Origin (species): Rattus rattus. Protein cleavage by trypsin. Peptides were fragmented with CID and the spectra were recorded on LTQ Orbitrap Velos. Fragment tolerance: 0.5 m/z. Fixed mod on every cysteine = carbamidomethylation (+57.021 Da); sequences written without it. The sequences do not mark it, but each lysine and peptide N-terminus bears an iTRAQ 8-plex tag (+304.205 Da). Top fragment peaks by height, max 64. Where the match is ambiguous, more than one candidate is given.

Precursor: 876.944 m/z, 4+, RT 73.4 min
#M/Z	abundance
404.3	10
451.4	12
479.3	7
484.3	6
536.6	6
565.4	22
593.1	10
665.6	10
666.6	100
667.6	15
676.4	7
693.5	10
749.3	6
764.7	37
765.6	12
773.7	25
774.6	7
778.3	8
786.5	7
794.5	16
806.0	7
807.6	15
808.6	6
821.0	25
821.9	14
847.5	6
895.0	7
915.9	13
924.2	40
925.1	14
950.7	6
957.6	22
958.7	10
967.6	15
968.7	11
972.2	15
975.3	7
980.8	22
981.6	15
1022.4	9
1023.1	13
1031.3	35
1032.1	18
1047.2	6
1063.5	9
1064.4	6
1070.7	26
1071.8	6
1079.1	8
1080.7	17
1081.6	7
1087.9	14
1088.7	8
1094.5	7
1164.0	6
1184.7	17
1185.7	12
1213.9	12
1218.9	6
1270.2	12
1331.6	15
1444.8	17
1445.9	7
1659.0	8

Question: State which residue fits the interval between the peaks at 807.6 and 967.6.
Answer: Taking the difference yields 160.0, in agreement with cysteine (C) with carbamidomethylation, residue mass 160.0.

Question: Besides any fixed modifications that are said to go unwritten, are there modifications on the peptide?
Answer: Yes. Reportable: oxidation on M15.

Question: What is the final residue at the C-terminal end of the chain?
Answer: K = lysine.

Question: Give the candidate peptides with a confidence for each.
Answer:
1. VFDQYLNFITLEEDM[Oxidation]FVLCNQNK 99%

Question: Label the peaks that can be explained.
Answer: 666.6 b3+ or b8++; 924.2 y12++; 1031.3 y14++; 1070.7 b6+; 773.7 b10++; 821.0 b11-H2O++; 565.4 y2+; 980.8 y13++; 957.6 b5+; 1184.7 b7+; 1444.8 b9+; 1080.7 y6+; 794.5 b4+; 807.6 y4+; 967.6 y5+; 1331.6 b8+; 1087.9 y15++; 451.4 y1+; 1185.7 b7+ iso1; 968.7 y5+ iso1; 404.3 b1+; 693.5 y3+; 593.1 b7++; 958.7 b5+ iso1; 1659.0 b11+; 1081.6 y6+ iso1; 676.4 y3-NH3+; 479.3 b5++; 1445.9 b9+ iso1; 1071.8 b6+ iso1; 1164.0 b16++; 808.6 y4+ iso1; 484.3 y5++